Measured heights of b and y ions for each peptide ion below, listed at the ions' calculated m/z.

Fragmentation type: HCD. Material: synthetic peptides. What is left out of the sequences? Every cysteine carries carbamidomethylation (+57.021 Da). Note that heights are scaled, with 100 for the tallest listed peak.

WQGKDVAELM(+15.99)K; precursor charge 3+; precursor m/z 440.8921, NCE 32
[147.113, 57] <y1>
[268.641, 1] <y4 2+>
[294.148, 100] <y2>
[304.160, 5] <y5 2+>
[308.148, 6] <b5 2+>
[315.145, 15] <b2>
[357.682, 2] <b6 2+>
[372.167, 11] <b3>
[407.232, 79] <y3>
[457.722, 1] <b8 2+>
[475.255, 10] <y8 2+>
[503.766, 18] <y9 2+>
[536.275, 55] <y4>
[567.795, 5] <y10 2+>
[607.312, 80] <y5>
[615.289, 8] <b5>
[706.380, 19] <y6>
[714.357, 3] <b6>
[785.394, 1] <b7>
[821.407, 32] <y7>
[914.437, 2] <b8>
[949.502, 2] <y8>
[1006.524, 2] <y9>

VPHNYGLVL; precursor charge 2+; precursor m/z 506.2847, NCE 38
[132.102, 100] <y1>
[197.128, 5] <b2>
[231.170, 41] <y2>
[306.150, 2] <b5 2+>
[334.187, 28] <b3>
[334.661, 4] <b6 2+>
[448.230, 28] <b4>
[611.294, 12] <b5>
[668.315, 67] <b6>
[781.399, 72] <b7>
[880.468, 6] <b8>

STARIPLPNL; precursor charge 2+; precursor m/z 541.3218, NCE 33
[132.102, 2] <y1>
[189.087, 2] <b2>
[246.145, 8] <y2>
[265.158, 1] <b5 2+>
[313.685, 8] <b6 2+>
[343.198, 40] <y3>
[370.227, 2] <b7 2+>
[416.225, 9] <b4>
[418.753, 4] <b8 2+>
[456.282, 1] <y4>
[475.775, 1] <b9 2+>
[529.309, 13] <b5>
[553.334, 1] <y5>
[626.362, 4] <b6>
[666.419, 1] <y6>
[739.446, 100] <b7>
[822.520, 1] <y7>
[836.499, 1] <b8>
[893.557, 5] <y8>
[950.542, 6] <b9>

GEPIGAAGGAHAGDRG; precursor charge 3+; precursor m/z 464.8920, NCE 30
[187.071, 9] <b2>
[232.140, 3] <y2>
[238.117, 1] <y5 2+>
[284.124, 3] <b3>
[306.646, 7] <y6 2+>
[342.165, 1] <y7 2+>
[347.167, 1] <y3>
[370.675, 6] <y8 2+>
[399.186, 11] <y9 2+>
[404.189, 7] <y4>
[434.705, 19] <y10 2+>
[454.230, 1] <b5>
[470.223, 11] <y11 2+>
[475.226, 14] <y5>
[498.734, 100] <y12 2+>
[555.276, 26] <y13 2+>
[603.802, 14] <y14 2+>
[612.285, 9] <y6>
[653.325, 1] <b8>
[683.322, 2] <y7>
[740.343, 6] <y8>
[797.365, 9] <y9>
[868.402, 5] <y10>
[939.439, 1] <y11>
[996.461, 7] <y12>
[1109.545, 1] <y13>

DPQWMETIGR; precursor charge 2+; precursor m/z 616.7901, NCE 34
[175.119, 58] <y1>
[213.087, 24] <b2>
[232.140, 21] <y2>
[341.146, 39] <b3>
[345.224, 12] <y3>
[446.272, 40] <y4>
[527.225, 12] <b4>
[559.277, 16] <y9 2+>
[575.315, 55] <y5>
[658.265, 3] <b5>
[706.355, 100] <y6>
[892.435, 96] <y7>
[1020.493, 21] <y8>

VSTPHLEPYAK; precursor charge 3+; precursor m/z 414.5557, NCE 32
[147.113, 54] <y1>
[187.108, 8] <b2>
[218.150, 19] <y2>
[381.213, 5] <y3>
[429.229, 66] <y7 2+>
[477.756, 81] <y8 2+>
[478.266, 100] <y4>
[528.280, 2] <y9 2+>
[548.277, 2] <b10 2+>
[571.796, 8] <y10 2+>
[607.309, 11] <y5>
[720.393, 30] <y6>
[857.452, 15] <y7>
[954.504, 14] <y8>

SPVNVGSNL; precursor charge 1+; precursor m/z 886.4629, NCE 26
[185.092, 4] <b2>
[246.145, 3] <y2>
[284.160, 8] <b3>
[333.177, 2] <y3>
[390.198, 7] <y4>
[398.203, 54] <b4>
[489.267, 18] <y5>
[497.272, 100] <b5>
[554.293, 23] <b6>
[603.310, 32] <y6>
[641.325, 16] <b7>
[702.378, 4] <y7>
[755.368, 17] <b8>
[799.431, 5] <y8>

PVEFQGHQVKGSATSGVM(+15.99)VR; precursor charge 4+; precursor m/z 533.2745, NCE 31
[175.119, 14] <y1>
[197.128, 48] <b2>
[260.649, 7] <y4 2+>
[274.187, 13] <y2>
[326.171, 14] <b3>
[332.676, 12] <y6 2+>
[383.200, 11] <y7 2+>
[398.193, 15] <b7 2+>
[403.212, 3] <b11 3+>
[403.220, 3] <y12 3+>
[421.223, 52] <y3>
[455.902, 4] <b13 3+>
[462.222, 21] <b8 2+>
[473.239, 4] <b4>
[489.584, 4] <b14 3+>
[491.593, 4] <y14 3+>
[511.756, 6] <b9 2+>
[520.291, 29] <y4>
[577.313, 84] <y5>
[602.309, 17] <y17 3+>
[604.315, 12] <b11 2+>
[604.327, 12] <y12 2+>
[645.323, 59] <y18 3+>
[658.320, 5] <b6>
[664.345, 100] <y6>
[668.356, 7] <y13 2+>
[678.346, 41] <y19 3+>
[683.349, 15] <b13 2+>
[733.873, 5] <b14 2+>
[765.392, 66] <y7>
[765.396, 66] <y15 2+>
[795.378, 4] <b7>
[805.900, 16] <b16 2+>
[902.960, 14] <y17 2+>
[923.437, 12] <b8>
[980.483, 6] <y10>
[1022.505, 12] <b9>